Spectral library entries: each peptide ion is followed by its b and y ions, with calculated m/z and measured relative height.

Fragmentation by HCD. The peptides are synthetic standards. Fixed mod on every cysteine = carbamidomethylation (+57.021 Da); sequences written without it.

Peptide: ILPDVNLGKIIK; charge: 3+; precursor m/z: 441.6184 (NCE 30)
147.113	240	y1
227.175	390	b2
260.197	160	y2
279.702	10	y5^2+
373.281	100	y3
393.266	30	y7^2+
439.255	30	b4
442.800	10	y8^2+
538.324	70	b5
548.840	999	y10^2+
558.397	20	y5
605.382	60	y11^2+
671.481	10	y6
785.524	539	y7
884.593	330	y8
950.567	80	b9
999.620	370	y9

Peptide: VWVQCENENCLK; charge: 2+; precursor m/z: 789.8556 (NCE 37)
147.113	140	y1
260.197	60	y2
286.155	999	b2
385.223	50	b3
420.228	270	y3
534.270	210	y4
663.313	160	y5
777.356	200	y6
906.399	170	y7
1066.429	200	y8
1194.488	50	y9
1293.556	150	y10

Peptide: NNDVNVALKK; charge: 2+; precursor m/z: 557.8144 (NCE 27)
147.113	375	y1
229.093	937	b2
275.208	375	y2
344.120	874	b3
386.258	62	y7^2+
388.292	187	y3
443.188	187	b4
443.771	125	y8^2+
459.329	437	y4
500.793	999	y9^2+
656.300	125	b6
672.440	812	y6
771.509	624	y7
886.536	937	y8
1000.579	62	y9

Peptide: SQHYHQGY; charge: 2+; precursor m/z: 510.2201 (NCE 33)
182.081	999	y1
216.098	609	b2
239.103	390	y2
327.143	170	b5^2+
353.157	709	b3
367.161	400	y3
391.172	529	b6^2+
402.675	729	y6^2+
419.683	440	b7^2+
504.220	889	y4
516.220	539	b4
653.279	669	b5
667.283	400	y5
781.338	80	b6
804.342	799	y6

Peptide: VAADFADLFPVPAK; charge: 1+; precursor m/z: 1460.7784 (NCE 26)
315.203	400	y3
357.177	20	b4
504.245	40	b5
511.324	999	y5
575.282	40	b6
658.392	370	y6
690.309	140	b7
771.476	290	y7
803.393	300	b8
886.503	100	y8
950.462	430	b9
957.540	40	y9
1047.515	60	b10
1104.609	200	y10
1146.583	190	b11
1219.636	30	y11
1290.673	20	y12
1314.673	30	b13

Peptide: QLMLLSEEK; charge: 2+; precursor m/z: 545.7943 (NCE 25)
147.113	70	y1
242.150	250	b2
276.155	170	y2
359.703	40	y6^2+
373.190	100	b3
405.198	60	y3
425.223	150	y7^2+
486.274	30	b4
492.230	879	y4
599.359	10	b5
605.314	999	y5
718.398	559	y6
849.439	779	y7
962.523	70	y8

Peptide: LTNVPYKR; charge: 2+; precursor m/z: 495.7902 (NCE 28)
175.119	140	y1
215.139	120	b2
282.169	20	y4^2+
329.182	190	b3
331.703	10	y5^2+
388.724	110	y6^2+
428.250	70	b4
439.248	270	y7^2+
466.277	20	y3
563.330	999	y4
662.398	140	y5
776.441	420	y6
877.489	100	y7

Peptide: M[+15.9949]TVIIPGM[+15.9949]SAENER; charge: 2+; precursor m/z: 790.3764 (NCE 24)
249.090	160	b2
348.159	200	b3
461.243	340	b4
503.717	50	y9^2+
560.259	20	y10^2+
574.327	180	b5
705.316	20	y6
909.373	20	y8
1006.426	999	y9
1119.510	210	y10
1232.594	180	y11
1331.662	30	y12

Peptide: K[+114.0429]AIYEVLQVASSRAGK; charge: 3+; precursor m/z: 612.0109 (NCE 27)
147.113	30	y1
204.134	10	y2
275.171	30	y3
303.172	30	y6^2+
314.182	110	b2
338.690	90	y7^2+
360.190	10	b5^2+
388.225	140	y8^2+
409.724	80	b6^2+
427.266	180	b3
431.272	10	y4
452.254	130	y9^2+
466.266	160	b7^2+
508.796	120	y10^2+
518.305	90	y5
530.295	170	b8^2+
558.330	40	y11^2+
579.830	100	b9^2+
590.330	50	b4
605.337	440	y6
622.852	70	y12^2+
676.374	999	y7
704.383	400	y13^2+
719.372	210	b5
760.925	529	y14^2+
775.442	639	y8
796.444	230	y15^2+
815.949	20	b14^2+
818.441	729	b6
844.460	30	b15^2+
903.501	360	y9
931.525	340	b7
1016.585	70	y10
1059.583	240	b8
1158.652	30	b9

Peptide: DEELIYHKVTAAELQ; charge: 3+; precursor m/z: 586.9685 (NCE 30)
147.076	999	y1
245.077	310	b2
260.160	170	y2
374.119	440	b3
487.203	260	b4
600.288	60	b5
636.851	20	y11^2+
685.851	60	b12^2+
750.372	160	b13^2+
757.914	20	y13^2+
806.914	60	b14^2+
996.547	20	y9
1028.505	20	b8
1228.621	20	b10
1499.738	20	b13

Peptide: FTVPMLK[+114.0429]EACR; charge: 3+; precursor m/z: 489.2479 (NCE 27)
175.119	30	y1
249.123	130	b2
335.150	30	y2
389.187	50	y5^2+
406.187	80	y3
445.245	10	b4
445.729	40	y6^2+
511.250	30	y7^2+
535.229	150	y4
559.776	999	y8^2+
576.285	20	b5
609.310	260	y9^2+
659.834	10	y10^2+
777.367	90	y5
890.451	80	y6
1021.492	40	y7
1118.545	40	y8